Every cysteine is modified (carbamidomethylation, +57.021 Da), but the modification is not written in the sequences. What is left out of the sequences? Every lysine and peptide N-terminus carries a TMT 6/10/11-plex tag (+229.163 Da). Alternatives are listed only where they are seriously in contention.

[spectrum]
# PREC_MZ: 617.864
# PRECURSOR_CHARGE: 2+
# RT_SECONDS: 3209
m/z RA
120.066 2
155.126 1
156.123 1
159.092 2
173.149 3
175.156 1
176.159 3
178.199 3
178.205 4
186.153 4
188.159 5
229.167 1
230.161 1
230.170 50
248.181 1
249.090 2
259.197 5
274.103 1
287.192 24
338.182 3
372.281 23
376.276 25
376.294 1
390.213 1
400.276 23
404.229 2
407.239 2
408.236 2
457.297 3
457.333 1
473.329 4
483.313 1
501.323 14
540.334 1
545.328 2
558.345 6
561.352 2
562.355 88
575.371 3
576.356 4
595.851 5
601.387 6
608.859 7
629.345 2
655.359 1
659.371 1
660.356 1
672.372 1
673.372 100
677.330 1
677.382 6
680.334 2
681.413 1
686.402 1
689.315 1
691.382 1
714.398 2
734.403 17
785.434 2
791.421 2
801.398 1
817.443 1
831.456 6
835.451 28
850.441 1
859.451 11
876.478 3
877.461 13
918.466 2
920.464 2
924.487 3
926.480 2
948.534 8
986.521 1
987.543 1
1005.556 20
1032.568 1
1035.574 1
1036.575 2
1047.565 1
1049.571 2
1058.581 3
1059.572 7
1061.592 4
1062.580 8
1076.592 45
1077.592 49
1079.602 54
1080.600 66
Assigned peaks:
* 376.276 = y1 +K
* 562.355 = y2 +W
* 677.382 = y3 +D
* 734.403 = y4 +G
* 835.451 = y5 +T
* 948.534 = y6 +I
* 287.192 = b1 +G
* 400.276 = b2 +I
* 501.323 = b3 +T
* 558.345 = b4 +G
* 673.372 = b5 +D
* 859.451 = b6 +W
* 545.328 = y2-NH3
* 659.371 = y3-H2O
* 660.356 = y3-NH3
* 817.443 = y5-H2O
* 483.313 = b3-H2O
* 540.334 = b4-H2O
* 655.359 = b5-H2O
* 259.197 = a1
* 372.281 = a2
* 473.329 = a3
* 831.456 = a6
* 608.859 = p-H2O(2+)
* 274.103 = int(TGD)
* 159.092 = immonium W
* 230.170 = cleaved tag
Best candidate: GITGDWK
How sure: 99%
Other possibilities: none found
PTMs: only the fixed ones
Formula: C51[13C]8H93N11[15N]2O15
Calculated monoisotopic mass: 1233.7123 Da
Matched intensity: 55%
Bonds covered: 6 of 6

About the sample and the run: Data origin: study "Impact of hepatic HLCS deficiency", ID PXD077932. Derived from Mus musculus. Enzymatic digestion was performed using trypsin. MS2 spectra: HCD, acquired on Orbitrap Fusion Lumos.